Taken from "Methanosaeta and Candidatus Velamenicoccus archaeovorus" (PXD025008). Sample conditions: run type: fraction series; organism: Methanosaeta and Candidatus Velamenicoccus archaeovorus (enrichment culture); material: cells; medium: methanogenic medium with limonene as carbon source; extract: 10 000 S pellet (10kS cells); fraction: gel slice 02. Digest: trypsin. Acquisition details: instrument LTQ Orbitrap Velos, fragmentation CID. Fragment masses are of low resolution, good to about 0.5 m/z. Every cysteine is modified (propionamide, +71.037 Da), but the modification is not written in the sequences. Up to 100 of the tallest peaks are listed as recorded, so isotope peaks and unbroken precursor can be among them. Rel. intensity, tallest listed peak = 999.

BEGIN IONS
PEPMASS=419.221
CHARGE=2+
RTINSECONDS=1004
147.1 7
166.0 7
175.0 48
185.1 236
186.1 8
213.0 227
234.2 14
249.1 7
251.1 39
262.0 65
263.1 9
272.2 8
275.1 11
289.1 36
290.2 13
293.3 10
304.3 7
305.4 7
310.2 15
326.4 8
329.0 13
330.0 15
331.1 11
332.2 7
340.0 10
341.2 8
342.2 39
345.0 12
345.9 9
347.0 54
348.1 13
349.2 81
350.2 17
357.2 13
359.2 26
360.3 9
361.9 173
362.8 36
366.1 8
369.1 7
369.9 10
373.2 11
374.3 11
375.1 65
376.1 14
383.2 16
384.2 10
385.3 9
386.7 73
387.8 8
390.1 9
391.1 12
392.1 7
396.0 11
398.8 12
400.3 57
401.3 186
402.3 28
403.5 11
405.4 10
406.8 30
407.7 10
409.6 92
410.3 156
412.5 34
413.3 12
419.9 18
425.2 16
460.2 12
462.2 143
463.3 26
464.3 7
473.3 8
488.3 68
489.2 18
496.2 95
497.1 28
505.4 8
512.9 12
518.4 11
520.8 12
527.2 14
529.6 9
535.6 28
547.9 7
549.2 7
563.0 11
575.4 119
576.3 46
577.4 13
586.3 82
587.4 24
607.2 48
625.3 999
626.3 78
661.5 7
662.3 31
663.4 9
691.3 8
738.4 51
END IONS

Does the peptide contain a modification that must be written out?
No, there is none to report.

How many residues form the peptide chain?
It contains 7 residues.

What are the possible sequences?
VIEAYDK
Confidence: probable

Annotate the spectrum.
185.1 = a2+; 213.0 = b2+; 262.0 = y2+; 342.2 = b3+; 410.3 = p-H2O++; 496.2 = y4+; 497.1 = y4+ 13C; 576.3 = b5+; 577.4 = b5+ 13C; 607.2 = y5-H2O+; 625.3 = y5+; 626.3 = y5+ 13C; 738.4 = y6+

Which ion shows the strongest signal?
m/z 625.3 is labelled y5+, which refers to the last 5 residues (EAYDK), charge 1+.